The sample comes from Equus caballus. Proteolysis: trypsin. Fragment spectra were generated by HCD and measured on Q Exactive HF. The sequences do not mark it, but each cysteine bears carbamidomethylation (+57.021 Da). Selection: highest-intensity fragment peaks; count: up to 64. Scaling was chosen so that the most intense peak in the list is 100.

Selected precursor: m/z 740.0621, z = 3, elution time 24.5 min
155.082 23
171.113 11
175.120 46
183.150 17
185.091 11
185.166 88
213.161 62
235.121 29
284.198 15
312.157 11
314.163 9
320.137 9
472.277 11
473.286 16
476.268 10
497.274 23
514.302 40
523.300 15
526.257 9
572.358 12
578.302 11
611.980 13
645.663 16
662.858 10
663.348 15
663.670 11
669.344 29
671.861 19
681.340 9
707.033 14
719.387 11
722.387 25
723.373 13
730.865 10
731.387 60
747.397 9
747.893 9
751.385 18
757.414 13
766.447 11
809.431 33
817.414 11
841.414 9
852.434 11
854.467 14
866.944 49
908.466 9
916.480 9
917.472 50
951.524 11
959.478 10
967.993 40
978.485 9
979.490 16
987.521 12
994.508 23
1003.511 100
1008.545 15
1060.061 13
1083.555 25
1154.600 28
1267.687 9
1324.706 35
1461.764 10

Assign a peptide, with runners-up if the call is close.
VLATTN(deam)GVHGLASETGHVQVAR, 99%

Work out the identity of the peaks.
ion	m/z
y(20)^2	1003.511
a(2)	185.166
b(2)	213.161
y(14)^2	731.387
y(18)^2	917.472
y(17)^2	866.944
y(1)	175.120
y(19)^2	967.993
y(13)	1324.706
y(16)^2	809.431
y(20)^3	669.344
y(11)	1154.600
y(14)-H2O^2	722.387
y(10)	1083.555
y(20)-H2O^2	994.508
y(4)	473.286
y(19)^3	645.663
b(3)	284.198
y(21)^2	1060.061
b(8)	757.414
y(5)	572.358
internal GL	171.113
y(14)	1461.764
y(19)-NH3^2	959.478
y(13)^2	662.858
y(12)	1267.687
y(18)-H2O^2	908.466